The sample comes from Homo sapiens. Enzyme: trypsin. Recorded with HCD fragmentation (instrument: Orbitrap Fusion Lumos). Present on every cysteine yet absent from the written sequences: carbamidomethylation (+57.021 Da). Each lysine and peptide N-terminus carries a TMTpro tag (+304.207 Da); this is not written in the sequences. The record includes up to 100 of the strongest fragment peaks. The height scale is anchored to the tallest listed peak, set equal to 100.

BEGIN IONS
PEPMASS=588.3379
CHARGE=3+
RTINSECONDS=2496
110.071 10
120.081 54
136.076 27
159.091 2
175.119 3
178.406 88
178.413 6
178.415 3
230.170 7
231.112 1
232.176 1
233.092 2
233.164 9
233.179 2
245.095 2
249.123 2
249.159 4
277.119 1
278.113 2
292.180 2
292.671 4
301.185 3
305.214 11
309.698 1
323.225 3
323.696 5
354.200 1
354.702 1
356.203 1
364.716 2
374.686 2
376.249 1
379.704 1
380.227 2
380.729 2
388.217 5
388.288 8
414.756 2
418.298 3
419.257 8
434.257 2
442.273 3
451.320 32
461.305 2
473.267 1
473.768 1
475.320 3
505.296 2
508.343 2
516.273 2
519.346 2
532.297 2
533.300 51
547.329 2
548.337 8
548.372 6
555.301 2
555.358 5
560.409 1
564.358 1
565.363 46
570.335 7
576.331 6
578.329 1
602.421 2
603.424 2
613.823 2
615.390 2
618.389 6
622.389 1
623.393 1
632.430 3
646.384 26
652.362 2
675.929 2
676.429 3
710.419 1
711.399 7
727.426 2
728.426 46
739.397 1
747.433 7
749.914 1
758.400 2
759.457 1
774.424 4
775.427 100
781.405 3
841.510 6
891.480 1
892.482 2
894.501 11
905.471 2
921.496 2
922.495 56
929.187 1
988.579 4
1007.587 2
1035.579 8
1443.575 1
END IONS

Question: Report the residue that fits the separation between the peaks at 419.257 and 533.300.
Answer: The match is asparagine (N): gap 114.043, residue mass 114.043.

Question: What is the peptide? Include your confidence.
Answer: NNLEFIYNK (99%)

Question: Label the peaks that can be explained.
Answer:
m/z 120.081: immonium F
m/z 136.076: immonium Y
m/z 249.123: internal-EF-CO
m/z 277.119: internal-EF
m/z 278.113: internal-YN
m/z 305.214: intact tag
m/z 356.203: y3-NH3(2+)
m/z 364.716: y3(2+)
m/z 419.257: b1
m/z 451.320: y1
m/z 516.273: b2-NH3
m/z 533.300: b2
m/z 548.337: y2-NH3
m/z 565.363: y2
m/z 618.389: a3
m/z 646.384: b3
m/z 710.419: y3-H2O
m/z 711.399: y3-NH3
m/z 728.426: y3
m/z 747.433: a4
m/z 758.400: b4-NH3
m/z 775.427: b4
m/z 841.510: y4
m/z 894.501: a5
m/z 905.471: b5-NH3
m/z 922.495: b5
m/z 988.579: y5
m/z 1007.587: a6
m/z 1035.579: b6

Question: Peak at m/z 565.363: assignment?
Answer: m/z 565.363 is assigned as y2, that is, the last 2 residues (NK), charge 1+.

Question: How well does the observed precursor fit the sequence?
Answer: m/z (calc) = 588.3376; error = +0.5 ppm.